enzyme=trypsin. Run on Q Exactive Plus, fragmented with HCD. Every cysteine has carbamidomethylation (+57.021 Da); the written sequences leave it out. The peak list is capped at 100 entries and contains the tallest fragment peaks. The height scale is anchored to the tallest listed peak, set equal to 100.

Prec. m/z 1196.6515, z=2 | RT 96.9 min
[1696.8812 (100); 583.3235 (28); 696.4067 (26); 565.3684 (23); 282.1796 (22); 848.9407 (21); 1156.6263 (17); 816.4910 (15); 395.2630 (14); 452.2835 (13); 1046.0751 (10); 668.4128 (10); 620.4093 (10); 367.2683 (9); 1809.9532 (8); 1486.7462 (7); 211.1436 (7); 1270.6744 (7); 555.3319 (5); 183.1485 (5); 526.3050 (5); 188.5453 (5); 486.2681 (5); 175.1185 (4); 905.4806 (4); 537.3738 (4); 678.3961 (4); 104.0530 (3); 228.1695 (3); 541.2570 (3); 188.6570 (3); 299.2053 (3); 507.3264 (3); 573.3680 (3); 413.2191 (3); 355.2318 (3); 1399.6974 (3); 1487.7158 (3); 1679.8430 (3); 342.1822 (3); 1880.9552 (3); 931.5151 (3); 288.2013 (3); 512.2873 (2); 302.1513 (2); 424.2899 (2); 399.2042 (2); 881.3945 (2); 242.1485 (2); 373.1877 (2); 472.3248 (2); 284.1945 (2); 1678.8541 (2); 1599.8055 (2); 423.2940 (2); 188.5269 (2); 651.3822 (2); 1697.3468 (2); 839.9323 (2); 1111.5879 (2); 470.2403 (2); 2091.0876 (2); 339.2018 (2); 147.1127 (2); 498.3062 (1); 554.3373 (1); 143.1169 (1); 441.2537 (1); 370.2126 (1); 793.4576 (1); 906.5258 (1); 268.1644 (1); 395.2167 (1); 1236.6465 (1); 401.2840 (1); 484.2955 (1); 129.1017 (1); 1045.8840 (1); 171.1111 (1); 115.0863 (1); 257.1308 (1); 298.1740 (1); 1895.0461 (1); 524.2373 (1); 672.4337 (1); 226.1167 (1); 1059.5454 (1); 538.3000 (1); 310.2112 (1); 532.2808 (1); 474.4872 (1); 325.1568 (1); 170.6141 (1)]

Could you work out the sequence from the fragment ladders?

Precursor m/z 1196.6515 at 2+ works out to 2391.288 Da neutral mass.

y series | from C-terminus | start H2O + H+ (19.018):
y1 175.1185: +156.1007 = R
y2 288.2013: +113.0828 = L/I
y3 401.2840: +113.0827 = L/I
y4 472.3248: +71.0408 = A
y5 573.3680: +101.0432 = T
y6 672.4337: +99.0657 = V
y8 816.4910: +144.0573 = a gap consistent with G + S
y9 931.5151: +115.0241 = D
y11 1156.6263: +225.1112 = a gap consistent with P + Q
y12 1270.6744: +114.0481 = N
y13 1399.6974: +129.0230 = E
y14 1486.7462: +87.0488 = S
y16 1696.8812: +210.1350 = a gap consistent with L/I + P
y17 1809.9532: +113.0720 = L/I
The whole peptide (MH+) lies 582.34 above the last y ion, matching an unresolved gap

b series, N-terminal end first, starting from the mass of a proton (1.007):
b2 171.1111: +170.1038 = a gap consistent with A + V, or G + L/I
b3 302.1513: +131.0402 = M
b4 399.2042: +97.0529 = P
b5 512.2873: +113.0831 = L/I
b6 583.3235: +71.0362 = A
b7 696.4067: +113.0832 = L/I
b8 793.4576: +97.0509 = P
b(n) 1236.6465: +443.1889 = an unresolved gap

Joining the ladders at b 793.4576 and y 1486.7462: 113.10 = L/I

Result: [170.1038]MPLALPLSEN[225.1112]D[144.0573]VTALLR, incomplete where a mass is shown. Mass does not tell L from I, so L stands for either.

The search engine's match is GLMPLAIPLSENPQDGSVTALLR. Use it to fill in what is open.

GL accounts for the 170.1038 gap (calc. 170.106).
PQ accounts for the 225.1112 gap (calc. 225.111).
GS accounts for the 144.0573 gap (calc. 144.053).
Its calculated mass is 2391.283 Da, and the precursor gives 2391.288.

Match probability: 0.99
Labelled peaks:
y(1): 175.12
y(2): 288.20
y(3): 401.28
y(4): 472.32
y(5): 573.37
y(6): 672.43
y(8): 816.49
y(9): 931.52
y(11): 1156.63
y(12): 1270.67
y(13): 1399.70
y(14): 1486.75
y(15): 1599.81
y(16): 1696.88
y(16)^2+: 848.94
y(17): 1809.95
y(17)^2+: 905.48
y(20)^2+: 1046.08
y(21)^2+: 1111.59
b(2): 171.11
b(3): 302.15
b(4): 399.20
b(5): 512.29
b(6): 583.32
b(7): 696.41
b(8): 793.46
b(12): 1236.65
y(16)-H2O: 1678.85
y(16)-NH3: 1679.84
y(16)-H2O^2+: 839.93
b(7)-H2O: 678.40
a(2): 143.12
a(5): 484.30
a(6): 555.33
a(7): 668.41
internal PL-CO: 183.15
internal PL: 211.14
internal PQ: 226.12
internal PLA: 282.18
internal PLS: 298.17
internal LMP: 342.18
internal PLAI: 395.26
internal MPLA: 413.22
internal PLSEN: 541.26
imm(M): 104.05